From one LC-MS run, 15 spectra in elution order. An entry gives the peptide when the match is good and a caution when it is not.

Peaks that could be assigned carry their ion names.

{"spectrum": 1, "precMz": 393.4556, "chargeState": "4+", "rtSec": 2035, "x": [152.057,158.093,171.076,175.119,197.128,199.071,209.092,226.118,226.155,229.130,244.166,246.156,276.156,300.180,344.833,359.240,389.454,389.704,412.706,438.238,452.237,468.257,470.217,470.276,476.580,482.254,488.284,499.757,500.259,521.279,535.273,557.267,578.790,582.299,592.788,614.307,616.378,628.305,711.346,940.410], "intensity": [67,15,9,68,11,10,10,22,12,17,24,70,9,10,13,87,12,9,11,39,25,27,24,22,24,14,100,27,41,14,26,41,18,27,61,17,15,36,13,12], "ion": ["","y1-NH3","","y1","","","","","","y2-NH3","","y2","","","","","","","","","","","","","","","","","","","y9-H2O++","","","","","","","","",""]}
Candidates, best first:
#1 DAISPIEEIIDEAR	55%

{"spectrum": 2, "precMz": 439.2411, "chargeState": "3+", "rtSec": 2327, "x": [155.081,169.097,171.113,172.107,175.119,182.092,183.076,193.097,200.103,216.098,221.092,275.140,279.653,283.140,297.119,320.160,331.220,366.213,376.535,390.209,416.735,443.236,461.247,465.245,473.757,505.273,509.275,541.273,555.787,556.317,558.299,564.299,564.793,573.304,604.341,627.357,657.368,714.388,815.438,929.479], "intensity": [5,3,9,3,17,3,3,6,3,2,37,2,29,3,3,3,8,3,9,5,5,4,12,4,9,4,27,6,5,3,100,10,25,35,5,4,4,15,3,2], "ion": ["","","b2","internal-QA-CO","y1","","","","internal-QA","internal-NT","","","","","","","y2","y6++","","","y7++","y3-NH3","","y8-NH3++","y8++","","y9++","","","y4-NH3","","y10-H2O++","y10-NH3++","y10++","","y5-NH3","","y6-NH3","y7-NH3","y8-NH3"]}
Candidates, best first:
#1 AVQANTSAIERR	99%
Mods: none; Chemical formula: C53H94N20O19; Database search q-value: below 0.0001; From protein: Deoxyribose-phosphate aldolase (deoC, Q5LN45); Order taken from the database: A1-V2, S7-E10
Apparently also in the isolation window: YGVPANTR (2+, m/z 439.23): b2 221.092, b3 320.160, y3 390.209, y4 461.247, y5 558.299, y6 657.368

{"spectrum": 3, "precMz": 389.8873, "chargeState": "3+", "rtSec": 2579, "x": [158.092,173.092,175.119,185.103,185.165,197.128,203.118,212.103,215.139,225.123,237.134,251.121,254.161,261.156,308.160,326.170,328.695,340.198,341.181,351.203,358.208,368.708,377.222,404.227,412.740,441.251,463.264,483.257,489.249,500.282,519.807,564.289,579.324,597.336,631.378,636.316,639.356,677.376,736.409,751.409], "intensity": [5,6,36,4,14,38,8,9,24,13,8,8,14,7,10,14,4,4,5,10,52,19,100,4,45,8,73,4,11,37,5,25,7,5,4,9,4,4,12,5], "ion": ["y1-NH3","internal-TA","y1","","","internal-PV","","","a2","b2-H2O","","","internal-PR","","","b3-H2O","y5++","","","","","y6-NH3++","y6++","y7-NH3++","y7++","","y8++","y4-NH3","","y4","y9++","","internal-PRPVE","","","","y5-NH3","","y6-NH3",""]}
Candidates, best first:
#1 ELTAPRPVER	99%
Mods: none; Chemical formula: C50H86N16O16; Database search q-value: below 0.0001; From protein: D-hydantoinase/dihydropyrimidinase (hydA, Q5LSI5); Order taken from the database: P7-E9

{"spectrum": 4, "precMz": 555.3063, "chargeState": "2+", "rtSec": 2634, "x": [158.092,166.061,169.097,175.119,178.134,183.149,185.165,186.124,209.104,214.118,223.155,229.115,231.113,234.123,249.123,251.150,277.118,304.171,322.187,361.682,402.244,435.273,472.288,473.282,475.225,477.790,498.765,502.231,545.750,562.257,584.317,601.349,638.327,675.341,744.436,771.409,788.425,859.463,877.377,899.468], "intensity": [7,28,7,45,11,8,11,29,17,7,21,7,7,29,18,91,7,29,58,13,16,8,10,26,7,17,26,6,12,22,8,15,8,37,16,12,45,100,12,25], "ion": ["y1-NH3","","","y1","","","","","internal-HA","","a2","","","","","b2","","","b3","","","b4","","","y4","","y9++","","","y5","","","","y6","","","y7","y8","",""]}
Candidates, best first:
#1 LHAILSGQDR	99%
Mods: none; Chemical formula: C47H80N16O15; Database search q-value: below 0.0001; From protein: Glucokinase, putative (SPO0864, Q5LV38); Order taken from the database: G7-D9

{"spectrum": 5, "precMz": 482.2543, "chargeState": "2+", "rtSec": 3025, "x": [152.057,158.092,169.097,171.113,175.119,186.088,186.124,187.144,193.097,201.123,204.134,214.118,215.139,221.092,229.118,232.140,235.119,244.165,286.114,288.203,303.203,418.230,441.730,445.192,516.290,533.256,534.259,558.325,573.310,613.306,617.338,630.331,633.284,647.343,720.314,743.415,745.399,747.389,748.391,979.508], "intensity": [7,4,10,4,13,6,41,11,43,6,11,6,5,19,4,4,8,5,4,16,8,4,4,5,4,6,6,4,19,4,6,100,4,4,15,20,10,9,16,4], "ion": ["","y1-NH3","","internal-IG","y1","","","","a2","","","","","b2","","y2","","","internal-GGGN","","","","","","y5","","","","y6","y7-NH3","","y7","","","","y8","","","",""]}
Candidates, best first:
#1 GYIGGGNIGR	99%
Mods: none; Chemical formula: C41H66N14O13; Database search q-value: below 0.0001; From protein: Sarcosine oxidase subunit beta (SPO1744, Q5LSM3); Order taken from the database: G1-Y2, G6-I8
Apparently also in the isolation window: NVTIDDVGK (2+, m/z 480.75): y2 204.134, b2 214.118, y3 303.203, y4 418.230, y5 533.256, y7 747.389

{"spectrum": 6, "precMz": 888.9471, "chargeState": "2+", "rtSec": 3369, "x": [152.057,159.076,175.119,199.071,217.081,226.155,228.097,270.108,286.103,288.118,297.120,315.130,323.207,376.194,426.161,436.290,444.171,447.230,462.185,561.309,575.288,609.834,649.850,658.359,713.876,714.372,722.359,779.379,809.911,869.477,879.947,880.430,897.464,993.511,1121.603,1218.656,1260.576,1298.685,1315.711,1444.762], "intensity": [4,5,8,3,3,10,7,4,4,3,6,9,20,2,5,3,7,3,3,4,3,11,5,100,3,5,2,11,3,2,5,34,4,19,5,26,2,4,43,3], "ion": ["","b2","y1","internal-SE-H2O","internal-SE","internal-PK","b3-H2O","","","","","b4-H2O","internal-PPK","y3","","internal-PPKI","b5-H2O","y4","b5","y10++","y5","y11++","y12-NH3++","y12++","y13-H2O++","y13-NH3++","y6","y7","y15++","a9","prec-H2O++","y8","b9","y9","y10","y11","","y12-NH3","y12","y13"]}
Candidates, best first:
#1 ASSSEPPKITGFQASNR	99%
Mods: none; Chemical formula: C75H121N23O27; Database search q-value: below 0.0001; From protein: Outer membrane protein, 28Kda (omp28, Q5LTI5); Order taken from the database: A1-S2, S15-N16

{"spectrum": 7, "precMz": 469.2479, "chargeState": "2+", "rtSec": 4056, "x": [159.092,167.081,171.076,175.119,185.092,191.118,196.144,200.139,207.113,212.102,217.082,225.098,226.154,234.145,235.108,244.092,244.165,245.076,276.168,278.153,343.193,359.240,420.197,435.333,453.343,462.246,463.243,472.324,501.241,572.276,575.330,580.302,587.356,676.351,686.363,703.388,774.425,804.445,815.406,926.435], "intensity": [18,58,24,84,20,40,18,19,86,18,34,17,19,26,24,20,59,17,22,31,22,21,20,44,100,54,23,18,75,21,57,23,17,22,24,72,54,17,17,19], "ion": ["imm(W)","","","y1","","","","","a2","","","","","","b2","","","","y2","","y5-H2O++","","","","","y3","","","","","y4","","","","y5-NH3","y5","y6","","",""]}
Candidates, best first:
#1 YAQLWTR	99%
Mods: none; Chemical formula: C44H64N12O11; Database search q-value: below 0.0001; From protein: ABC transporter, ATP-binding/permease protein (SPO2335, Q5LQZ7); Order taken from the database: none

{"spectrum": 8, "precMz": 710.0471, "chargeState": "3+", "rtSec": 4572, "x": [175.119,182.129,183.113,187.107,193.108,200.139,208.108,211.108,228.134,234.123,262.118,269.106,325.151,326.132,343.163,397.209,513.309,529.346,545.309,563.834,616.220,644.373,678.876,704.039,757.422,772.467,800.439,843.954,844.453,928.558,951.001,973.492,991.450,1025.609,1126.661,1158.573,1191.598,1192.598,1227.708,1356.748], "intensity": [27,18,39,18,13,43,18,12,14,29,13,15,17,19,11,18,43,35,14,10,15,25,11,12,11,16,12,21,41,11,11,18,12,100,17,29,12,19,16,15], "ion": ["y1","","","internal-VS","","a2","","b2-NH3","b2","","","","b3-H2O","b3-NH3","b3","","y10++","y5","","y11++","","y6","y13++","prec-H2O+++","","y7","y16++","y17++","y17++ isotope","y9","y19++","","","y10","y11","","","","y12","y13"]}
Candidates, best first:
#1 QVDVSSGVETTPGVKDAGLIR	99%
Mods: none; Chemical formula: C90H154N26O33; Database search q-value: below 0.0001; From protein: N-(5'-phosphoribosyl)anthranilate isomerase (trpF, Q5LV96); Order taken from the database: Q1-V2, S6-V8, G13-V14, A17-I20

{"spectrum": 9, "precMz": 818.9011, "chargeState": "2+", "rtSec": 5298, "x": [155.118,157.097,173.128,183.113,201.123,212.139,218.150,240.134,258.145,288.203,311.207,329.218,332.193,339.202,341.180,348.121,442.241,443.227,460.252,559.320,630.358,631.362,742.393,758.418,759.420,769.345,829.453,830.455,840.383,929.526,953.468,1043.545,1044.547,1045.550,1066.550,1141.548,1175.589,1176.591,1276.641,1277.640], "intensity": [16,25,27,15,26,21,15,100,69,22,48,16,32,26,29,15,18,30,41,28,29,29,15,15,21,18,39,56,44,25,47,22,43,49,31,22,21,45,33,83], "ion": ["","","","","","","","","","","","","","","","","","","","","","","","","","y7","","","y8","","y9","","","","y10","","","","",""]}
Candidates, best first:
#1 MADGPVLIASYSEGAR	90%
Mods: none; Chemical formula: C70H113N19O24S; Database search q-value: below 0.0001; From protein: Transcription-repair-coupling factor (mfd, Q5LRQ1); Order taken from the database: M1-V6, S10-R16

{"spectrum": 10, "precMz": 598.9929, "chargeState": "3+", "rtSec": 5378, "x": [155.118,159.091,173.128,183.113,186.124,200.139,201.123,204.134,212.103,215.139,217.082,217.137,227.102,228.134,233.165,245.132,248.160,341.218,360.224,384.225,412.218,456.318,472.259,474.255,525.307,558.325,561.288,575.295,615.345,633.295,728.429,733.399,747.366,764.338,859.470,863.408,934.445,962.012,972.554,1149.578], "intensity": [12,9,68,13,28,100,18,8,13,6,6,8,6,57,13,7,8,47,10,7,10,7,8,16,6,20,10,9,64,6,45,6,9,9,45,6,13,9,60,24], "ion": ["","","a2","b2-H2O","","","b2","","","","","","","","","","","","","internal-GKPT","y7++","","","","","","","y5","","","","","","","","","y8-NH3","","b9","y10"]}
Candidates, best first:
#1 TVFLGKPTQTFLDAEK	90%
Mods: none; Chemical formula: C83H131N19O25; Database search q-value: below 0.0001; From protein: Ectoine hydrolase (doeA, Q5LUB4); Order taken from the database: T1-V2, F3-K6, P7-Q9, T10-F11, L12-K16
Apparently also in the isolation window: YSRPEMVAIWSPETK (3+, m/z 598.63): y2 248.160, y4 474.255, y5 561.288, b5 633.295, y6 747.366, b6 764.338, b7 863.408

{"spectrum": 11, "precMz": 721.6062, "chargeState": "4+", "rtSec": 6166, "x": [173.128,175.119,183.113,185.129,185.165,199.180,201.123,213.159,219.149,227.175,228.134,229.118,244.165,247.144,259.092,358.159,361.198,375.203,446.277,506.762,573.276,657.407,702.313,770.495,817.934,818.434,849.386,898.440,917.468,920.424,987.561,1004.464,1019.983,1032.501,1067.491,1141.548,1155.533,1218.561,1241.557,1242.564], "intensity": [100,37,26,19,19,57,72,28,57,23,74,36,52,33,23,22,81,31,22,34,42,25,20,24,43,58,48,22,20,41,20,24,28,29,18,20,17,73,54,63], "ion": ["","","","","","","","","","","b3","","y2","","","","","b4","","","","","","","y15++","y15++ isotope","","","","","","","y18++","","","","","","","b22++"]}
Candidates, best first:
#1 GAVFVEELDEC(+57.02)PDDRPVIFSAHGVPK	60%
Apparently also in the isolation window: TVSSFAFEPDWR (2+, m/z 721.34): y1 175.119, b2 201.123, y2 361.198, y4 573.276, y6 849.386, y7 920.424, y8 1067.491, y10 1241.557

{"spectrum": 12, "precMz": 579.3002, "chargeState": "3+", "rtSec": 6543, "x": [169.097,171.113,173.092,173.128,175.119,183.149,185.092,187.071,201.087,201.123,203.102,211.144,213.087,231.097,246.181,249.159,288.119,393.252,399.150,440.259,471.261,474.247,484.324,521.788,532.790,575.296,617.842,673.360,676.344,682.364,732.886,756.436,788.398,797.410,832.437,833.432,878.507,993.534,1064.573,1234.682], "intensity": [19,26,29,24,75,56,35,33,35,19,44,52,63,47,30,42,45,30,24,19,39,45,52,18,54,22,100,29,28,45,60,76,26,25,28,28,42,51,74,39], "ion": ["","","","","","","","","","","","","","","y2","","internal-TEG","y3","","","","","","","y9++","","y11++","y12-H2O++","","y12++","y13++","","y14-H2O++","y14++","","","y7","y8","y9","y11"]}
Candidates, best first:
#1 AAETEGLADTLRDFVK	99%
Mods: none; Chemical formula: C75H122N20O27; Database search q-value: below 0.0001; From protein: Benzoate-coenzyme A ligase (badA-1, Q5LM67); Order taken from the database: G6-L7, T10-D13, V15-K16

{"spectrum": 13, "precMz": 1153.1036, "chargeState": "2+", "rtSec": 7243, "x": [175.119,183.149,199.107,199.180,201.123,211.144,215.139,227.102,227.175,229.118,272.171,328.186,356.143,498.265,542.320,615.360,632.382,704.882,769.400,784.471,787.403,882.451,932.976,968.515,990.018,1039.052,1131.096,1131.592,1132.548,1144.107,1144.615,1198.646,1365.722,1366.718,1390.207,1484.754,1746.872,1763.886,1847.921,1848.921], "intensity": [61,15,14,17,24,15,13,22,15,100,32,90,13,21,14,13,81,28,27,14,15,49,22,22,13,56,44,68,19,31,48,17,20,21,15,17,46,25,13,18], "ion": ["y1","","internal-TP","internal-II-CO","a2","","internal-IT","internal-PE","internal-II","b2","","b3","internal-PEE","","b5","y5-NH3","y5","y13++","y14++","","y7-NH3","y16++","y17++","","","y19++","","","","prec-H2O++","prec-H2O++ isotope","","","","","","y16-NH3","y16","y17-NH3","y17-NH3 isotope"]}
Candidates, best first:
#1 VEVITPEEYTGGIIGDLTSRR	90%
Mods: none; Chemical formula: C100H165N27O35; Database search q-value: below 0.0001; From protein: Elongation factor G (fusA, Q5LMR4); Order taken from the database: V1-E2, P6-E7, Y9-D16, L17-R20

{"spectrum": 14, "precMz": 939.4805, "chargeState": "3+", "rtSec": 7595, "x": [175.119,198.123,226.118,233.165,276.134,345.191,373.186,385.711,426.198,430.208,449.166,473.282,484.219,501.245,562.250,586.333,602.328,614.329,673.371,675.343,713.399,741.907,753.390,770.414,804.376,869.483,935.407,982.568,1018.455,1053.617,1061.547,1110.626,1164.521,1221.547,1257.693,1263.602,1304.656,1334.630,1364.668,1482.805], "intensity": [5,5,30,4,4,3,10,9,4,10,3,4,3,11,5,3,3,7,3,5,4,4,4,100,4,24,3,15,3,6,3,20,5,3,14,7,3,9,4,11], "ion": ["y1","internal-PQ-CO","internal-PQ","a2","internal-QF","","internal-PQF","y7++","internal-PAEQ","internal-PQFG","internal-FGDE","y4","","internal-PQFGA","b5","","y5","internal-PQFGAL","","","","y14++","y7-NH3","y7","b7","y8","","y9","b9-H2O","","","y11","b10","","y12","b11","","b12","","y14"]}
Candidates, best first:
#1 IFGDEIEMTQVAPQFGALVPAEQVAR	99%
Mods: none; Chemical formula: C126H198N32O39S; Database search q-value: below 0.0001; From protein: Phenazine biosynthesis protein, PhzF family (SPO0897, Q5LV05); Order taken from the database: I1-E5, I6-E7, M8-Q10, P13-Q14, G16-A17, P20-A21, Q23-A25

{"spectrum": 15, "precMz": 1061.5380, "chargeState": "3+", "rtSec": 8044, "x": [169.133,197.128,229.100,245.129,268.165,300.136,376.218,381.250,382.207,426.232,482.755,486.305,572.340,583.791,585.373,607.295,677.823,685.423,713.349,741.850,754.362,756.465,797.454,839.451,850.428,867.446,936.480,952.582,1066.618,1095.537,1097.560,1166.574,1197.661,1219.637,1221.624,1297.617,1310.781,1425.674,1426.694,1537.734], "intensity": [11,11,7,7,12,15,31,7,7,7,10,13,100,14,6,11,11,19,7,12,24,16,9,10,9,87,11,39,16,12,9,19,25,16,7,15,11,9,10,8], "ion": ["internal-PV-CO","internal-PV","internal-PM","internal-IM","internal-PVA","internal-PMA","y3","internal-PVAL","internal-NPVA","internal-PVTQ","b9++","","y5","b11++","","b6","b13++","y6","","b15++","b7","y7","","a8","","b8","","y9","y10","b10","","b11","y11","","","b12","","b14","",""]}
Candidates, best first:
#1 HGINNAFLPMAMGAGMTSAIMNPVALPVTQK	99%
Mods: none; Chemical formula: C139H228N38O39S4; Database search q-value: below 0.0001; From protein: Pterin-binding enzyme domain protein (SPO1863, Q5LSA5); Order taken from the database: H1-A6, M16-I20, P23-V24, P27-V28, T29-K31

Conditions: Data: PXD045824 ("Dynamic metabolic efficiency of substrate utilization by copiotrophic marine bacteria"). The study's record names Alteromonas macleodii and Ruegeria pomeroyi DSS-3. Sample details: strain: DSS-3; material: cells; medium: glucose + acetate. Proteolysis: trypsin. Source instrument: Orbitrap Fusion.